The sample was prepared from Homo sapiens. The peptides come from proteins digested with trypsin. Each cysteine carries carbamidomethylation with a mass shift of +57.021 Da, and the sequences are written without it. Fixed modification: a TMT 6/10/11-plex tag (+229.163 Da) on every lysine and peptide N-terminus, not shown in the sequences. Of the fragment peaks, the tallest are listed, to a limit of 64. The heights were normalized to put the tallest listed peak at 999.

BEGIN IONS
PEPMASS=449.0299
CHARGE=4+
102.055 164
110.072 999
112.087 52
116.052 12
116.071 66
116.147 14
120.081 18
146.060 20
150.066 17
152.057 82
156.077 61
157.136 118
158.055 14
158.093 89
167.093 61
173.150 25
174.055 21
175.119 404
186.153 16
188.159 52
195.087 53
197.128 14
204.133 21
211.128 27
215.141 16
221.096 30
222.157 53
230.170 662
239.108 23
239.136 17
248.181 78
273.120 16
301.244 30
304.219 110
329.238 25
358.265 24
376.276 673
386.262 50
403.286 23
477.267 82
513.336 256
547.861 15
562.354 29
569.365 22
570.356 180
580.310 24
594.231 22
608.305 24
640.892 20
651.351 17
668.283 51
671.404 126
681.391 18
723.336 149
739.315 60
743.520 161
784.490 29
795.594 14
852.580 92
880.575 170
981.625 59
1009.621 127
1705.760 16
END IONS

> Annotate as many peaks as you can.
102.055 → imm E
110.072 → imm H
167.093 → internal GH-CO
195.087 → internal GH
197.128 → internal LT-H2O
215.141 → internal LT
230.170 → cleaved tag
301.244 → a1
329.238 → b1
358.265 → a2
376.276 → y1
386.262 → b2
513.336 → y2
570.356 → y3
640.892 → b8²⁺
671.404 → y4
681.391 → internal GKHE
743.520 → b3
784.490 → y5
852.580 → a4
880.575 → b4
981.625 → a5
1009.621 → b5

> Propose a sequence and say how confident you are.
VGKHELTGHK (0.99)

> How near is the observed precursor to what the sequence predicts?
The calculated m/z is 449.0305, so the error is -1.3 ppm.

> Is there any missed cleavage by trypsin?
1, C-terminal to K3.